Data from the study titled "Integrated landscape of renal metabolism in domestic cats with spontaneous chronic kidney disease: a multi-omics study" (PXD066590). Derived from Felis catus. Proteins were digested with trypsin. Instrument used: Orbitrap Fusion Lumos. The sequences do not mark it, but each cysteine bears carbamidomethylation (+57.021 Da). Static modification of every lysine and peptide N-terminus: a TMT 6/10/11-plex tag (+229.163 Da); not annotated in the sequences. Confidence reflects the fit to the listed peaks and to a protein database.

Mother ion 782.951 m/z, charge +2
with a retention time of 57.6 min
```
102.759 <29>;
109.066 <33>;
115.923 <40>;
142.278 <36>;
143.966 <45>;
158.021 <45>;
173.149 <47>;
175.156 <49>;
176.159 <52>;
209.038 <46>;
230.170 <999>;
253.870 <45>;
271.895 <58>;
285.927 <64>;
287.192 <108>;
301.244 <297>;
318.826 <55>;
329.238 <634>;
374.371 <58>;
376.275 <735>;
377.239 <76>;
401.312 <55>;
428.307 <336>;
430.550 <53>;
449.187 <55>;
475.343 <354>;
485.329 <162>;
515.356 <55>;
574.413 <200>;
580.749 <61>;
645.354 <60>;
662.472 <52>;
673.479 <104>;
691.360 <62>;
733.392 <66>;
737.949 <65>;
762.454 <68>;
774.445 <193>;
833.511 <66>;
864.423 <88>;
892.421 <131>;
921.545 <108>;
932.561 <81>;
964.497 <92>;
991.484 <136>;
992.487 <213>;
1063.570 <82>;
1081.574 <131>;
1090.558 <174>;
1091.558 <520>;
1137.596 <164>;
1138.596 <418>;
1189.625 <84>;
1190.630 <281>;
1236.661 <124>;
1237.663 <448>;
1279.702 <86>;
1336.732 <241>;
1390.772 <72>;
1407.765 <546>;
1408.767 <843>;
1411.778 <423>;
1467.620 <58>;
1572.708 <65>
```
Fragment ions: intact tag = 230.170, a1 = 301.244, b1 = 329.238, y1 = 376.275, b2 = 428.307, y2 = 475.343, b3 = 485.329, y3 = 574.413, b4 = 645.354, y4 = 673.479, y5 = 833.511, a6 = 864.423, b6 = 892.421, b7 = 991.484, b8 = 1090.558, y8 = 1137.596, b9 = 1189.625, y9 = 1236.661
First choice: VVGCSCVVVK
Match probability: 99%
Modified residues: only the fixed ones; Calculated mass: 1563.8883 Da; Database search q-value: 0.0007; Precursor neutral mass: 1563.887 Da; Stretches of unproven order: none
Probable second peptide in the scan: GPSYGLSAEVK [z=2] - b5 = 691.360, y5 = 762.454, y7 = 932.561, b9 = 1091.558, b10 = 1190.630, y10 = 1279.702